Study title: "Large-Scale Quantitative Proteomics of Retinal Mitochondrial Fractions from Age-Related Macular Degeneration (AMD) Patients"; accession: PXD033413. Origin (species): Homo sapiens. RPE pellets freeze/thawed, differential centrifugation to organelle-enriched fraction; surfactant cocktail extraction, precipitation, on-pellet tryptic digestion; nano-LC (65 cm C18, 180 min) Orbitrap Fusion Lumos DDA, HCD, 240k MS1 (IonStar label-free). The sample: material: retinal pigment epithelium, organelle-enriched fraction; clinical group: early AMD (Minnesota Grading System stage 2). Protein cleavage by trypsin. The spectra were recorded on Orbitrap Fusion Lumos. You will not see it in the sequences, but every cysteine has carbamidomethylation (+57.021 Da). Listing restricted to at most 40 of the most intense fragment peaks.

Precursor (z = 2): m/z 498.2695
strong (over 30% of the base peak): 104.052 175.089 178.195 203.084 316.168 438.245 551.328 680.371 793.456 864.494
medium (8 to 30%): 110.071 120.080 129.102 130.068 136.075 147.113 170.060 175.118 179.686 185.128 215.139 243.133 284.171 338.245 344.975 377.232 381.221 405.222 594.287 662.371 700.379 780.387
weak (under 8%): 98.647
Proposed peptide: MALELGPHK
Conf.: 99%
Molecular formula: C44H74N12O12S
Calculated monoisotopic mass: 994.5270 Da
Precursor mass error: -2.5 ppm
Intensity explained: 71%
Cleavages seen: 8 of 8
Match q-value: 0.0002
Species: Homo sapiens
Cleavage: one end was not made by the enzyme
Fragment assignments:
* 104.052 = imm M
* 110.071 = imm H
* 129.102 = y1-H2O
* 147.113 = y1
* 175.089 = a2
* 185.128 = int AL
* 203.084 = b2
* 215.139 = int LE-CO
* 243.133 = int LE
* 284.171 = y2
* 316.168 = b3
* 381.221 = y3
* 405.222 = int LGPH
* 438.245 = y4
* 551.328 = y5
* 680.371 = y6
* 793.456 = y7
* 864.494 = y8